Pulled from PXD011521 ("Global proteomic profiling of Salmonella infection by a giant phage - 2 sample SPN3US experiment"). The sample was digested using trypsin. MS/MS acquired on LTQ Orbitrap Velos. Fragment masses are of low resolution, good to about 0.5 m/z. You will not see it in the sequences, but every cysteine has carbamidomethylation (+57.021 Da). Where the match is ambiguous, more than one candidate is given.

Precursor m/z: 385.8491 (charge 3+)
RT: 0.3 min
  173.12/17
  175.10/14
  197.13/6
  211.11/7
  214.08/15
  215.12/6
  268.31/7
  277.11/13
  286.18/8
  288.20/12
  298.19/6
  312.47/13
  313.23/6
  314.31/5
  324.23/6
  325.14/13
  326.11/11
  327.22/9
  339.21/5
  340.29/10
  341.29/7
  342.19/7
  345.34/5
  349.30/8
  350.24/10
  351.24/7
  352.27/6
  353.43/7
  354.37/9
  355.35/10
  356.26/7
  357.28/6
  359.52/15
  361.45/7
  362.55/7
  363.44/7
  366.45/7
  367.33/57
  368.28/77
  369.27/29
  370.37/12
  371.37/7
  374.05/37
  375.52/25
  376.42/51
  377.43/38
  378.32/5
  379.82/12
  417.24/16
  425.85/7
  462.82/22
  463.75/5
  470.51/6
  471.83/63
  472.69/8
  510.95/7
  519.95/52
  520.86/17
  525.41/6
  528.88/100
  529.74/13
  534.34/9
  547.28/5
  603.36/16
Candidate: VNSHN[+0.9840]GEELR
Est. probability: 65%
Next best: VDSHNGEELR, 30%
More than one sequence is compatible with the scan.
Measured neutral mass: 1154.525 Da
Peak identities for the first candidate: 175.10 y1 | 197.13 b2-NH3 | 214.08 b2 | 277.11 b5^2+ | 288.20 y2 | 417.24 y3 | 471.83 y8^2+ | 528.88 y9^2+ | 603.36 y5